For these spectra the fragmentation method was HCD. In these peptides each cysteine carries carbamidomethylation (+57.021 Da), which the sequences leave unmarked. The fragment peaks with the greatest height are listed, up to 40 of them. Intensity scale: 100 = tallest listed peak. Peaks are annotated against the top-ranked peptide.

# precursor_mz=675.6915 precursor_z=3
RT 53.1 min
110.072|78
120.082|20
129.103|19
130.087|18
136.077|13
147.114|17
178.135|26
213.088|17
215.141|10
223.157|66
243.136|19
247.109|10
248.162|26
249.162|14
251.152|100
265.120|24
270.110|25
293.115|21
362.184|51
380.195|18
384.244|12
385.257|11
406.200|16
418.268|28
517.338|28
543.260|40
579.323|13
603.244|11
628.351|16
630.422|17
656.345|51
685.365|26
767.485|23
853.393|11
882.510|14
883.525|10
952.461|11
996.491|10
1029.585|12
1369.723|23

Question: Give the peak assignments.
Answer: y1+ +K (147.11) | y2+ +T (248.16) | y4+ +GL (418.27) | y5+ +V (517.34) | y6+ +L (630.42) | y7+ +H (767.49) | y7++ (384.24) | y8+ +D (882.51) | y9+ +F (1029.59) | y11++ +GA (579.32) | y13+ +PD (1369.72) | y13++ (685.37) | b2+ +HL (251.15) | b3+ +E (380.20) | b4+ +Y (543.26) | b5+ +I (656.35) | b9+ (996.49) | y1-H2O+ (129.10) | y1-NH3+ (130.09) | b3-H2O+ (362.18) | a2+ (223.16) | a5+ (628.35) | internal-PD (213.09) | internal-LT (215.14) | internal-LE (243.14) | internal-EY-CO (265.12) | internal-PDG (270.11) | internal-EY (293.12) | internal-LEY (406.20) | internal-PDGAFD (603.24) | imm H (110.07) | imm F (120.08) | imm Y (136.08)

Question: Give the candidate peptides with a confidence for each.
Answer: HLEYIPDGAFDHLVGLTK
Reliability: 99%

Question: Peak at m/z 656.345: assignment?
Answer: You are looking at b5+ at m/z 656.345, which corresponds to the first 5 residues (HLEYI), charge 1+.

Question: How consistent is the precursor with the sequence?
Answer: Calculation gives m/z 675.6862, hence an error of +7.9 ppm.

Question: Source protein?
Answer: Leucine-rich repeat-containing protein 15 (LRRC15, Q8TF66), residues 160 to 177.

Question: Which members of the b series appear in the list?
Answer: b2, b3, b4, b5 and b9.